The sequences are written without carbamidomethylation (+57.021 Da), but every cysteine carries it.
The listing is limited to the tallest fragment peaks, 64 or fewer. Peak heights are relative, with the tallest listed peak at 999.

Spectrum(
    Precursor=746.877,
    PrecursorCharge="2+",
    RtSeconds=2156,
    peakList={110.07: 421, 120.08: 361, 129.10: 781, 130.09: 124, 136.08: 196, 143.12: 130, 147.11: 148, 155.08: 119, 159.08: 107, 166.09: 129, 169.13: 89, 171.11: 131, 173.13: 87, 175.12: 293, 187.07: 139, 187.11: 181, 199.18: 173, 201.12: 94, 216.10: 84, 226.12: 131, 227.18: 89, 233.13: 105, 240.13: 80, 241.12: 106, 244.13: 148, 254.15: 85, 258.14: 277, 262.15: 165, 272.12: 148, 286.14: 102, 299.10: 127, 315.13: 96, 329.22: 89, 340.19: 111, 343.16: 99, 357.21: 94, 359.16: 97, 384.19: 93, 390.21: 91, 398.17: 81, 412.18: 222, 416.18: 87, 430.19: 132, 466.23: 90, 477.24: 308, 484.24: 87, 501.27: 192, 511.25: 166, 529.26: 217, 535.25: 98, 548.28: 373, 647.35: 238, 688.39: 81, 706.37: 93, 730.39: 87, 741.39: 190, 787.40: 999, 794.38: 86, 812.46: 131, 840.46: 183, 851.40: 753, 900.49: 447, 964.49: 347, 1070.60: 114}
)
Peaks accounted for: 175.12 = y1 +R, 262.15 = y2 +S, 390.21 = y3 +Q, 477.24 = y4 +S, 548.28 = y5 +A, 647.35 = y6 +V, 794.38 = y7 +M[+15.9949], 851.40 = y8 +G, 964.49 = y9 +I, 272.12 = b3 +GDV, 359.16 = b4 +S, 416.18 = b5 +G, 529.26 = b6 +L, 730.39 = y7-CH4SO, 787.40 = y8-CH4SO, 900.49 = y9-CH4SO, 1070.60 = y11-CH4SO, 398.17 = b5-H2O, 511.25 = b6-H2O, 244.13 = a3, 501.27 = a6, 240.13 = int(SGL-H2O), 258.14 = int(SGL), 357.21 = int(VSGL)
Top candidate: GDVSGLIGM[+15.9949]VASQSR
ID confidence: 99%
Not ruled out: none in contention
Modifications: oxidation on M9; Elemental formula: C60H105N19O23S; Monoisotopic mass: 1491.7351 Da; Intensity explained: 49%; Backbone bonds with an ion: 12 of 14; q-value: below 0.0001; Precursor neutral mass: 1491.739 Da; Residues whose order the peaks leave open: G1-V3

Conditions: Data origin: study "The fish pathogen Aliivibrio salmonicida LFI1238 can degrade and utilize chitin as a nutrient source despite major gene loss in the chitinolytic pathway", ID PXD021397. The sample under study is from Aliivibrio salmonicida LFI1238. Sample conditions: strain: LFI1238; medium: minimal medium with 1% beta-chitin as sole carbon source; time: mid-exponential phase. Proteins were cut into peptides with trypsin. Tandem mass spectra were obtained on Q Exactive by means of HCD fragmentation.